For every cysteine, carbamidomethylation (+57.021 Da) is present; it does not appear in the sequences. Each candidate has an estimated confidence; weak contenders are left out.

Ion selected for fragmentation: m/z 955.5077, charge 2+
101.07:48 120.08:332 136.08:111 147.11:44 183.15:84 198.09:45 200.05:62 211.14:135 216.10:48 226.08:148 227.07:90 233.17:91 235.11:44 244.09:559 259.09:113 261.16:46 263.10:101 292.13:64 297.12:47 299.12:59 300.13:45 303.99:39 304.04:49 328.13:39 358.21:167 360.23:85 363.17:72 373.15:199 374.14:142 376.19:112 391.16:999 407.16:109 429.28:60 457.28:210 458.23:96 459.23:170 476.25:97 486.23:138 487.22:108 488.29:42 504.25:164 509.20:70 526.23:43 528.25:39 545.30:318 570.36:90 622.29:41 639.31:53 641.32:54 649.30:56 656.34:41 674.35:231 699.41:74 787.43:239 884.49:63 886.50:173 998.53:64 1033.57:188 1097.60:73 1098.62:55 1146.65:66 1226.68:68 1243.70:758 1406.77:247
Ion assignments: 147.11: y1; 360.23: y3; 488.29: y4; 545.30: y5; 674.35: y6; 787.43: y7; 886.50: y8; 1033.57: y9; 1146.65: y10; 1243.70: y11; 1406.77: y12; 244.09: b2; 391.16: b3; 504.25: b4; 656.34: y6-H2O; 1226.68: y11-NH3; 226.08: b2-H2O; 227.07: b2-NH3; 373.15: b3-H2O; 374.14: b3-NH3; 486.23: b4-H2O; 487.22: b4-NH3; 649.30: b5-H2O; 101.07: a1; 216.10: a2; 363.17: a3; 476.25: a4; 183.15: internal-PL-CO; 211.14: internal-PL; 233.17: internal-FI-CO; 235.11: internal-DF-CO; 261.16: internal-FI; 263.10: internal-DF; 300.13: internal-GQN; 358.21: internal-PLF; 376.19: internal-DFI; 457.28: internal-PLFV; 570.36: internal-PLFVI; 699.41: internal-PLFVIE; 120.08: immonium F; 136.08: immonium Y
Suggested sequence: QDFIYPLFVIEGQNVK (prob. 0.99)
PTMs: none | Formula: C91H136N20O25 | Calculated monoisotopic mass: 1908.9985 Da | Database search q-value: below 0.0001 | Protein: Delta-aminolevulinic acid dehydratase (hemB, A0AAI8QH67) | Position in protein: 26-41 | Measured neutral mass: 1909.001 Da | Order not shown by the fragments: Q1-D2, N14-V15

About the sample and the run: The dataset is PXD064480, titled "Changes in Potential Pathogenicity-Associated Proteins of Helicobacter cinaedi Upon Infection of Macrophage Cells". Species sampled: Helicobacter cinaedi CCUG 18818 = ATCC BAA-847. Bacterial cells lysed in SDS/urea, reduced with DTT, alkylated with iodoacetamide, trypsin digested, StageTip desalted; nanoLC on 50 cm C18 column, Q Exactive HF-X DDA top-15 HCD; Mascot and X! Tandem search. Sample details: strain: ATCC BAA-847. The digest was prepared with trypsin.